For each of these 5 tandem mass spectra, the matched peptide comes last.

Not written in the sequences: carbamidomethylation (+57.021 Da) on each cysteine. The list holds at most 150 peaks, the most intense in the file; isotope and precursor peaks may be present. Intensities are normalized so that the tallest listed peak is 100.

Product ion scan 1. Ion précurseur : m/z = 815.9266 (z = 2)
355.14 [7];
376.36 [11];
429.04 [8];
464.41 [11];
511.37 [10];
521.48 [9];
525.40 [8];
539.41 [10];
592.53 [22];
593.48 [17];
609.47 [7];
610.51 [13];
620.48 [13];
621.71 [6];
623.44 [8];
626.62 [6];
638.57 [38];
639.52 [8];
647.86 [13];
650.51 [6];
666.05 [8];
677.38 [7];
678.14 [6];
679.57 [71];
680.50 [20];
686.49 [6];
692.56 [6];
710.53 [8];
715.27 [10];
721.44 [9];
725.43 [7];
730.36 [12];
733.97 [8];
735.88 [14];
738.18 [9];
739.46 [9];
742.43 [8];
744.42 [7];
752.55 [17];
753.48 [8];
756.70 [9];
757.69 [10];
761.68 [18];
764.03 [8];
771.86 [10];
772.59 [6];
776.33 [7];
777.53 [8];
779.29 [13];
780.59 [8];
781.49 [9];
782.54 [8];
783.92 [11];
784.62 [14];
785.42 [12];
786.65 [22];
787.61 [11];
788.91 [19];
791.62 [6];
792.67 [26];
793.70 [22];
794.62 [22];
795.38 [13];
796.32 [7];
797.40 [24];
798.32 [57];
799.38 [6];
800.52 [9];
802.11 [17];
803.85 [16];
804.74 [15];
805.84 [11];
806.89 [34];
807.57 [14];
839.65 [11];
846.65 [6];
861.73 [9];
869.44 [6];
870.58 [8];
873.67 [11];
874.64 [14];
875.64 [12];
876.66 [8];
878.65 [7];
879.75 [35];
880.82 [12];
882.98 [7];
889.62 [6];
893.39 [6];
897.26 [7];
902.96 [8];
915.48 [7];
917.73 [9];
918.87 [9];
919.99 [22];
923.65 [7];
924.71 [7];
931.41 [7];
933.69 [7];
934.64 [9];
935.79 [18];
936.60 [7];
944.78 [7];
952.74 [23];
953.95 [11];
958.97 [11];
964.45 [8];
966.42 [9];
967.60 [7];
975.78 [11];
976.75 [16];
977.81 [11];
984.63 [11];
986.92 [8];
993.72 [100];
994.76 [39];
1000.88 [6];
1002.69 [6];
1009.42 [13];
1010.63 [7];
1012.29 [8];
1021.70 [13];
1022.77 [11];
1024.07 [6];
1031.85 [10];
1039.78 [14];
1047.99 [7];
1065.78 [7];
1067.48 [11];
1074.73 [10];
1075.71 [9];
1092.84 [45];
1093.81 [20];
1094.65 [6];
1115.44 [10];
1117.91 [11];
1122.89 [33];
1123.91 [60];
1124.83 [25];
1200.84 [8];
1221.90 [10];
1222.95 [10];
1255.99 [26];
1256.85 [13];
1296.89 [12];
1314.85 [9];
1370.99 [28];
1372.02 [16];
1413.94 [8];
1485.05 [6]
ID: FLDYVNSLSAGFVAK, 0.99
Assignments:
| m/z | ion |
|---|---|
| 464.41 | y4 |
| 592.53 | y6 +AG |
| 679.57 | y7 +S |
| 792.67 | y8 +L |
| 879.75 | y9 +S |
| 993.72 | y10 +N |
| 1092.84 | y11 +V |
| 1255.99 | y12 +Y |
| 1370.99 | y13 +D |
| 376.36 | b3 +FLD |
| 539.41 | b4 +Y |
| 638.57 | b5 +V |
| 752.55 | b6 +N |
| 839.65 | b7 +S |
| 952.74 | b8 +L |
| 1039.78 | b9 +S |
| 1314.85 | b12 +AGF |
| 1413.94 | b13 +V |
| 1485.05 | b14 +A |
| 861.73 | y9-H2O |
| 975.78 | y10-H2O |
| 976.75 | y10-NH3 |
| 620.48 | b5-H2O |
| 1021.70 | b9-H2O |
| 1296.89 | b12-H2O |
| 610.51 | a5 |
| 924.71 | a8 |
| 521.48 | b4-H2O or y5 |
| 806.89 | parent-H2O^2+ |
| 639.52 | b5 iso1 |
| 680.50 | y7 iso1 |
| 753.48 | b6 iso1 |
| 880.82 | y9 iso1 |
| 977.81 | y10-NH3 iso1 |
| 994.76 | y10 iso1 |
| 1022.77 | b9-H2O iso1 |
| 1093.81 | y11 iso1 |
| 1256.85 | y12 iso1 |
| 1372.02 | y13 iso1 |

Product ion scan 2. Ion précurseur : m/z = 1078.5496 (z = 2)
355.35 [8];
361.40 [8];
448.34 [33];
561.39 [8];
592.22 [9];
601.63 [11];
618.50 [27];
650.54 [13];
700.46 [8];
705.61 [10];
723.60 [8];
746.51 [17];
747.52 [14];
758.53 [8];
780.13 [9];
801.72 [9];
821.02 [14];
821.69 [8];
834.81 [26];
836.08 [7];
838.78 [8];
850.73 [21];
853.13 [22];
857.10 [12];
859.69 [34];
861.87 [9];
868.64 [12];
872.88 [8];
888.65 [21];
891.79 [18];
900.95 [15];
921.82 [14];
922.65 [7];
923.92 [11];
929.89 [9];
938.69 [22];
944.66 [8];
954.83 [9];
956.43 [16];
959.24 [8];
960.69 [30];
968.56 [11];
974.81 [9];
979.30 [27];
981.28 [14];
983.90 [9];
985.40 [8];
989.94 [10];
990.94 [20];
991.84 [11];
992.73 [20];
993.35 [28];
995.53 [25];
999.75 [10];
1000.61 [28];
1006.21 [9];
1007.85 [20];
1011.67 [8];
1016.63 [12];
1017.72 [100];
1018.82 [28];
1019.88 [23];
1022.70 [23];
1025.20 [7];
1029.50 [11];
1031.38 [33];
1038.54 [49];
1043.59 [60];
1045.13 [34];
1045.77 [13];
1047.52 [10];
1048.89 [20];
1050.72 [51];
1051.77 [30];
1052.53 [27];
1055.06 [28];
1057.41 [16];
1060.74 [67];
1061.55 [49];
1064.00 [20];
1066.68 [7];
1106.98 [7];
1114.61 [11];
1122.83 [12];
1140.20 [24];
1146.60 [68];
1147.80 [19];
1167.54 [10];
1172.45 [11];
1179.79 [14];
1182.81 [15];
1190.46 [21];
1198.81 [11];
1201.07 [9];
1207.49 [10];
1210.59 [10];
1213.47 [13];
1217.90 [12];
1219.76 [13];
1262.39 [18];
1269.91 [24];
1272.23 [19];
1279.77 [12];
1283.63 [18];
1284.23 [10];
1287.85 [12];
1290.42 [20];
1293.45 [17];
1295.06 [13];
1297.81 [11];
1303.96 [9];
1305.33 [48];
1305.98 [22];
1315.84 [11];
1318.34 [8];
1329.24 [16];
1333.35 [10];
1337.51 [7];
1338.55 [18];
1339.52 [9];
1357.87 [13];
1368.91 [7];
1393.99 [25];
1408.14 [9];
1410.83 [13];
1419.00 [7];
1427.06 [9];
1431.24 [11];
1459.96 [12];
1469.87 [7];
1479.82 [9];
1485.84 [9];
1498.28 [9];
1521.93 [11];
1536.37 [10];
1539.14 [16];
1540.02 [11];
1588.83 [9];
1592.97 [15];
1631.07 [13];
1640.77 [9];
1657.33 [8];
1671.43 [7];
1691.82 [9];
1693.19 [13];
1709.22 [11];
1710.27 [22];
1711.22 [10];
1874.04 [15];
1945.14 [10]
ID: LVFYSLESAEGTIQAVSDAR, 0.90
Assignments:
| m/z | ion |
|---|---|
| 361.40 | y3 +DAR |
| 448.34 | y4 +S |
| 618.50 | y6 +AV |
| 746.51 | y7 +Q |
| 859.69 | y8 +I |
| 960.69 | y9 +T |
| 1017.72 | y10 +G |
| 1146.60 | y11 +E |
| 1217.90 | y12 +A |
| 723.60 | b6 |
| 1297.81 | b12 |
| 1410.83 | b13 +I |
| 1000.61 | y10-NH3 |
| 705.61 | b6-H2O |
| 992.73 | b9-H2O |
| 1279.77 | b12-H2O |
| 1521.93 | b14-NH3 |
| 1592.97 | b15-NH3 |
| 1018.82 | y10 iso1 |

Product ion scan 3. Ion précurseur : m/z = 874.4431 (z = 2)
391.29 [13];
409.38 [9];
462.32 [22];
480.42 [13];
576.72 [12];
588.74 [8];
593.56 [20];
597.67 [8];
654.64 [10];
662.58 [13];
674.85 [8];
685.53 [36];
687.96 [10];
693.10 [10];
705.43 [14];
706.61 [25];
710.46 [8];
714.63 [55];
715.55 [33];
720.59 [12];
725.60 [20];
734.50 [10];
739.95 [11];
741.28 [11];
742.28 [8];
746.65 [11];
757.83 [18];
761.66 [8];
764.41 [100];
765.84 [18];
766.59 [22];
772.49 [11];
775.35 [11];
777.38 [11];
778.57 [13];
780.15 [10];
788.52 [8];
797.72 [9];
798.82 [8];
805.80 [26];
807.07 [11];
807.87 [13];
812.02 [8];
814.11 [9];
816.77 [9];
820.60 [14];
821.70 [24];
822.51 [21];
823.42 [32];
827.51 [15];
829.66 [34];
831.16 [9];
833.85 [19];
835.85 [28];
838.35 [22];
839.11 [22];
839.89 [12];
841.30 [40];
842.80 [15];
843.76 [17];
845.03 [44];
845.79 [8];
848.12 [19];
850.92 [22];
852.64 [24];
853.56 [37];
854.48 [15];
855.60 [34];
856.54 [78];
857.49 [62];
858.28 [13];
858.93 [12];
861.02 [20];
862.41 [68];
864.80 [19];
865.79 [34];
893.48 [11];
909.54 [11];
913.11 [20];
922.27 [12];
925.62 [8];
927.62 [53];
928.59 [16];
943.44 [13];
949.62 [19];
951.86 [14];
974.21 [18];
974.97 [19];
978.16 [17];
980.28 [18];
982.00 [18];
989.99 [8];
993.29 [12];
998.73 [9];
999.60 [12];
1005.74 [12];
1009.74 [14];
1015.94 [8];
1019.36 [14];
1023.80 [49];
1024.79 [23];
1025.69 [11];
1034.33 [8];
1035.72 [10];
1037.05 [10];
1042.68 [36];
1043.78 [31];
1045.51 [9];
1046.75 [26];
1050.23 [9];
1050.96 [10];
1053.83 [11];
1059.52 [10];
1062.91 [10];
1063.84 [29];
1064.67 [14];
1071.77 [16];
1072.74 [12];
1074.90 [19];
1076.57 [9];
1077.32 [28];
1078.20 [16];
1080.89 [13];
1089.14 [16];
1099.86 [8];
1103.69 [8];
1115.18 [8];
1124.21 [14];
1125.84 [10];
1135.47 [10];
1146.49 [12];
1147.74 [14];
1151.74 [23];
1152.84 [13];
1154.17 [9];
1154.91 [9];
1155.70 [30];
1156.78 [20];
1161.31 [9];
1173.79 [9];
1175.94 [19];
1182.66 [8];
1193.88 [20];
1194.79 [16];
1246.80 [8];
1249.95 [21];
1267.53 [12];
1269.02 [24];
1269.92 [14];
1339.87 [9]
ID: (pyro)-QPVTALIDGNAPEFHR, 0.90
Assignments:
| m/z | ion |
|---|---|
| 685.53 | y5 |
| 927.62 | y8 +GNA |
| 1042.68 | y9 +D |
| 1155.70 | y10 +I |
| 1339.87 | y12 +AL |
| 409.38 | b4 |
| 480.42 | b5 +A |
| 593.56 | b6 +L |
| 706.61 | b7 +I |
| 821.70 | b8 +D |
| 853.56 | y7-NH3 |
| 865.79 | parent-H2O^2+ |
| 854.48 | y7-NH3 iso1 |
| 928.59 | y8 iso1 |
| 1156.78 | y10 iso1 |

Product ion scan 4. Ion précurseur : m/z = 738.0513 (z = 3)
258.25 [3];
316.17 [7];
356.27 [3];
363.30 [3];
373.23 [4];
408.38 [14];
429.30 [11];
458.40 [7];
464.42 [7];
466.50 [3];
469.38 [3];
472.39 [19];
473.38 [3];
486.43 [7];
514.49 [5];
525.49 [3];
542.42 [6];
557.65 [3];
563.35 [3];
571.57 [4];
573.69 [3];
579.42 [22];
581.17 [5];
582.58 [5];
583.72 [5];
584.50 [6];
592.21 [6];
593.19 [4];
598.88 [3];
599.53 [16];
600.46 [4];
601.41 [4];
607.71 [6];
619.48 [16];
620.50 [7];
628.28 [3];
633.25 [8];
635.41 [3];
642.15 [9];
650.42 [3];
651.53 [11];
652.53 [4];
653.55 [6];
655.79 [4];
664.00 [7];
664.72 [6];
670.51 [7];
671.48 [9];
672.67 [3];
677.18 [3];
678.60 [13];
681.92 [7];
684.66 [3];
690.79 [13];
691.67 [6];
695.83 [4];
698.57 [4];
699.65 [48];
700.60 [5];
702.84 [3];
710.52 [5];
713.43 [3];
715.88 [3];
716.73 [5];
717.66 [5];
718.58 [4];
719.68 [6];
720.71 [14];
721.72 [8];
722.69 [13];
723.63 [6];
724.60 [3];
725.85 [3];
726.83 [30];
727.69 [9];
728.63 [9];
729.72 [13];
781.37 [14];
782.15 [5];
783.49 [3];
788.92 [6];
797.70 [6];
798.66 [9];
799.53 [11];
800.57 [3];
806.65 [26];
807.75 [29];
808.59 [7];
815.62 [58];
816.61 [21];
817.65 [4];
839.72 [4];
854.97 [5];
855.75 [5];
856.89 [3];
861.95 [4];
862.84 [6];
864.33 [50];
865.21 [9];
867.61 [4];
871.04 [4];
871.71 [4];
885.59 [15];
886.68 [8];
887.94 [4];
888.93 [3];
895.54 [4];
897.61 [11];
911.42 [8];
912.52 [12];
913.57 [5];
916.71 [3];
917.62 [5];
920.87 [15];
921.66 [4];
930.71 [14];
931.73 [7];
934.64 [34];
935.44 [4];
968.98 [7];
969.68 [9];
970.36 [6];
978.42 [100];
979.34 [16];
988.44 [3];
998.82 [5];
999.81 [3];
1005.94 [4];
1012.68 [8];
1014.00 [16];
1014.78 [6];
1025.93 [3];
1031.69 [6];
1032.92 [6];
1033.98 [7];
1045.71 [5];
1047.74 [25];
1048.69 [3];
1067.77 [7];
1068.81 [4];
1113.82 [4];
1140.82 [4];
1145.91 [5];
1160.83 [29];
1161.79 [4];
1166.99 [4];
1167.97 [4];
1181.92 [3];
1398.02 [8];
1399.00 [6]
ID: WADILKPGSVNTDPVFPNNK, 0.99
Assignments:
| m/z | ion |
|---|---|
| 472.39 | y4 |
| 619.48 | y5 +F |
| 815.62 | y7 +PV |
| 408.38 | y7^2+ |
| 930.71 | y8 +D |
| 1031.69 | y9 +T |
| 807.75 | y15^2+ |
| 864.33 | y16^2+ +L |
| 920.87 | y17^2+ +I |
| 978.42 | y18^2+ +D |
| 1014.00 | y19^2+ +A |
| 258.25 | b2 +WA |
| 373.23 | b3 +D |
| 486.43 | b4 +I |
| 599.53 | b5 +L |
| 1067.77 | b10 |
| 642.15 | b12^2+ +NT |
| 699.65 | b13^2+ +D |
| 806.65 | b7-H2O |
| 798.66 | y15-H2O^2+ or y7-NH3 |
| 473.38 | y4 iso1 |
| 600.46 | b5 iso1 |
| 620.50 | y5 iso1 |
| 816.61 | y7 iso1 |
| 931.73 | y8 iso1 |
| 1068.81 | b10 iso1 |

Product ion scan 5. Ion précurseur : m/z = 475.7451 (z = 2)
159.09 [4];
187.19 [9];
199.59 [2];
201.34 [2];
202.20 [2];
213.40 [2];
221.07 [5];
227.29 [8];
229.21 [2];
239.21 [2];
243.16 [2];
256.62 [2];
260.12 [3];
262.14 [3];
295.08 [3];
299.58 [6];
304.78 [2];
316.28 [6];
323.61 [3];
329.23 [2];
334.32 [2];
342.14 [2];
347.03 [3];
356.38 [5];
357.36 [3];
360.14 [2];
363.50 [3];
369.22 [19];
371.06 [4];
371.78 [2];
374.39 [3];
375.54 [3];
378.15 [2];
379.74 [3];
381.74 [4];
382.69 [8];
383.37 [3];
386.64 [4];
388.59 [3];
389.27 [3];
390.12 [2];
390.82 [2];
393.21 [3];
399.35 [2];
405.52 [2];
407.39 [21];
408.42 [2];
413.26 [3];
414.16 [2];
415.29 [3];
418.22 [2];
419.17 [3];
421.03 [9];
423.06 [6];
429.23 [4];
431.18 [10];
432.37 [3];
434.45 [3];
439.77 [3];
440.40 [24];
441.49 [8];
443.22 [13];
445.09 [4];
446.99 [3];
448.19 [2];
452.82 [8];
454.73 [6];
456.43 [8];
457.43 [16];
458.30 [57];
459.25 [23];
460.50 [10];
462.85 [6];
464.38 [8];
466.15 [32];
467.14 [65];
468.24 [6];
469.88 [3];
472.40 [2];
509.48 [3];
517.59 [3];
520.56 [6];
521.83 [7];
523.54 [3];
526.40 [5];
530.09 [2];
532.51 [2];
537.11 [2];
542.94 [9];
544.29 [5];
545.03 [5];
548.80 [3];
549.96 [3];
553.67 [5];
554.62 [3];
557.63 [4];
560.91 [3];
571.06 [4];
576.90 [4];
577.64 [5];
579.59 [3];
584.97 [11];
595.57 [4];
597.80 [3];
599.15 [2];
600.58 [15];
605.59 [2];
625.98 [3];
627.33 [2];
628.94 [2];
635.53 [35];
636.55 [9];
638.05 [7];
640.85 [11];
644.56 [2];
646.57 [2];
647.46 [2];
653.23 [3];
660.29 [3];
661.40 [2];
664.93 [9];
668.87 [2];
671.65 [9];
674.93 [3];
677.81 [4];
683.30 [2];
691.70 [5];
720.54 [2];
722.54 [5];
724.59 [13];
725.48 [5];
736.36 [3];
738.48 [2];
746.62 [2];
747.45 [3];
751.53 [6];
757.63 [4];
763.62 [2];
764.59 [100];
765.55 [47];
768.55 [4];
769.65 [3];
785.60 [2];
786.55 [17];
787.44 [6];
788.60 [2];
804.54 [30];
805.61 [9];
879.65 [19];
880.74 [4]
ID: ADEDIFIK, 0.99
Assignments:
| m/z | ion |
|---|---|
| 407.39 | y3 +FIK |
| 520.56 | y4 +I |
| 635.53 | y5 +D |
| 764.59 | y6 +E |
| 879.65 | y7 +D |
| 440.40 | y7^2+ |
| 187.19 | b2 +AD |
| 316.28 | b3 +E |
| 431.18 | b4 +D |
| 544.29 | b5 +I |
| 804.54 | b7 +FI |
| 413.26 | b4-H2O |
| 786.55 | b7-H2O |
| 467.14 | parent-H2O^2+ |
| 408.42 | y3 iso1 |
| 432.37 | b4 iso1 |
| 636.55 | y5 iso1 |
| 765.55 | y6 iso1 |
| 787.44 | b7-H2O iso1 |
| 805.61 | b7 iso1 |
| 880.74 | y7 iso1 |

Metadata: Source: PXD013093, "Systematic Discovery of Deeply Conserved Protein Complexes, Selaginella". The sample was prepared from Selaginella moellendorffii. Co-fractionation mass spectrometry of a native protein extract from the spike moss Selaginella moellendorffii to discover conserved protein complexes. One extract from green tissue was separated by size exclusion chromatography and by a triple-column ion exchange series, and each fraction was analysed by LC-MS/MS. Proteolytic enzyme: trypsin. The instrument in this experiment was Orbitrap Fusion Lumos. The fragment scans are low resolution (about ±0.5 m/z).